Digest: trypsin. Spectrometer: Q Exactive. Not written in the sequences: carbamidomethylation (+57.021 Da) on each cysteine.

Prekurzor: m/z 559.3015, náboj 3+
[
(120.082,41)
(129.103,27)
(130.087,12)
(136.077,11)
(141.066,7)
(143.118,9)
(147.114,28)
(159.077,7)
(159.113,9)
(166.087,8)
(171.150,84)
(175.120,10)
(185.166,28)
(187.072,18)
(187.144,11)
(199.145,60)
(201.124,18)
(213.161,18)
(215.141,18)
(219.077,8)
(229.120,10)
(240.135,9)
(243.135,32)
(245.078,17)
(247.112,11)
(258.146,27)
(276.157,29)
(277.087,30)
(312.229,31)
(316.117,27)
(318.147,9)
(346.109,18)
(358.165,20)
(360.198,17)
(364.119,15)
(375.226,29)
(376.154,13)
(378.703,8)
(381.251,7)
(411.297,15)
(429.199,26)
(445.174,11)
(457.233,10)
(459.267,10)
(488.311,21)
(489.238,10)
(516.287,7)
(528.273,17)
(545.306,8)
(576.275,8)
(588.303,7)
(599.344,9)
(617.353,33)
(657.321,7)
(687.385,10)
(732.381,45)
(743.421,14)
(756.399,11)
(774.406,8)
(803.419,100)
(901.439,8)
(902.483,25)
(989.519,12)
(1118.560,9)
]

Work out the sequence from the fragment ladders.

Precursor (3+) at m/z 559.3015: neutral mass 1674.883 Da.

Start at 19.018 (water plus a proton) and follow the y series from the C-terminus:
y1 147.114: +128.096 = K
y2 276.157: +129.043 = E
y3 375.226: +99.069 = V
y4 488.311: +113.085 = L/I
y5 617.353: +129.042 = E
y6 732.381: +115.028 = D
y7 803.419: +71.038 = A
y8 902.483: +99.064 = V
y9 989.519: +87.036 = S
y10 1118.560: +129.041 = E
Subtract the last y ion from the whole peptide (MH+): 557.33 = unidentified residues

b ladder from the N-terminus, baseline proton = 1.007:
b2 199.145: +198.138 = a mass that would fit V + V
b3 312.229: +113.084 = L/I
b4 411.297: +99.068 = V
b6 687.385: +276.088 = tentatively E + M(+15.99), order unknown
b7 774.406: +87.021 = S

From b 411.297, y 1118.560 and the neutral mass: 147.04 = M(+15.99)

Together the steps give [198.138]LVM[Oxidation]ESVADELVEK, with each open stretch written as its mass. Any L could be I.

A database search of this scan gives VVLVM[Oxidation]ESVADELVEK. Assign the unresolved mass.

198.138 Da is VV, whose residues add up to 198.137.
Whole peptide: calculated 1674.875 Da, measured 1674.883.

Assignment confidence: high, 99%
Peak annotations:
mz,ion
129.103,y1-H2O+
130.087,y1-NH3+
147.114,y1+
159.077,internal AD-CO
171.150,a2+
185.166,internal VL-CO
187.072,internal AD
199.145,b2+
201.124,internal VE-CO
213.161,internal VL
215.141,internal EL-CO
229.120,internal VE
243.135,internal EL
245.078,internal DE
247.112,internal VM[Oxidation]
258.146,y2-H2O+
276.157,y2+
277.087,internal M[Oxidation]E
312.229,b3+
316.117,internal ADE
346.109,internal M[Oxidation]ES-H2O
358.165,internal DEL
360.198,internal LVM[Oxidation]
364.119,internal M[Oxidation]ES
375.226,y3+
376.154,internal VM[Oxidation]E
411.297,b4+
429.199,internal ADEL
457.233,internal DELV
459.267,internal VLVM[Oxidation]
488.311,y4+
489.238,internal LVM[Oxidation]E
599.344,y5-H2O+
617.353,y5+
687.385,b6+
732.381,y6+
756.399,b7-H2O+
774.406,b7+
803.419,y7+
902.483,y8+
989.519,y9+
1118.560,y10+